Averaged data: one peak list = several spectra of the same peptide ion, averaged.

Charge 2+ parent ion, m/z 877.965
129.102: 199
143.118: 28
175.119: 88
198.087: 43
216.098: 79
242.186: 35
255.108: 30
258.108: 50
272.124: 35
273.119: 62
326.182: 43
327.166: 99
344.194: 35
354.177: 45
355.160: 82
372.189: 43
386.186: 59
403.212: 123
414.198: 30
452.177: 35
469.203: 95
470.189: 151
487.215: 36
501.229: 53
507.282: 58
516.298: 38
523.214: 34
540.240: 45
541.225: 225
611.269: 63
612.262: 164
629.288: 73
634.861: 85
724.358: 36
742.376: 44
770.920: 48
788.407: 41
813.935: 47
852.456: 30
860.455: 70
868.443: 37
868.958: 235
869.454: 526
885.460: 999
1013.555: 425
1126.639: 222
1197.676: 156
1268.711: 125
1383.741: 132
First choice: QSGVDAAIKPGNTLPMR
Confidence in the match: 99%
Runners-up: none
Matched intensity: 87%
Protein: Large ribosomal subunit protein uL2 (rplB, P60422)
Residues: 117-133
Taxon: Escherichia coli
Residues whose order the peaks leave open: G11-T13, P15-M16
Peak identities: 885.460 [y(8)+], 869.454 [parent-NH3++], 1013.555 [y(9)+], 868.958 [parent-H2O++], 541.225 [b(6)-NH3+], 1126.639 [y(10)+], 612.262 [b(7)-NH3+], 1197.676 [y(11)+], 470.189 [b(5)-NH3+], 1383.741 [y(13)+], 1268.711 [y(12)+], 403.212 [y(3)+], 469.203 [b(5)-H2O+], 175.119 [y(1)+], 634.861 [y(12)++], 355.160 [b(4)-NH3+], 216.098 [b(2)+], 629.288 [b(7)+], 273.119 [b(3)+], 386.186 [y(3)-NH3+], 507.282 [y(9)++], 258.108 [int(DAA)], 813.935 [y(16)++], 540.240 [b(6)-H2O+], 354.177 [b(4)-H2O+], 742.376 [b(8)+], 372.189 [b(4)+], 198.087 [b(2)-H2O+], 788.407 [y(7)+], 516.298 [y(4)+], 487.215 [b(5)+], 724.358 [b(8)-H2O+], 272.124 [int(GVD)], 242.186 [int(IK)], 344.194 [a(4)+], 255.108 [b(3)-H2O+], 852.456 [b(9)-H2O+]

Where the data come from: The sample analysed here came from Escherichia coli. Which fragmentation method? HCD.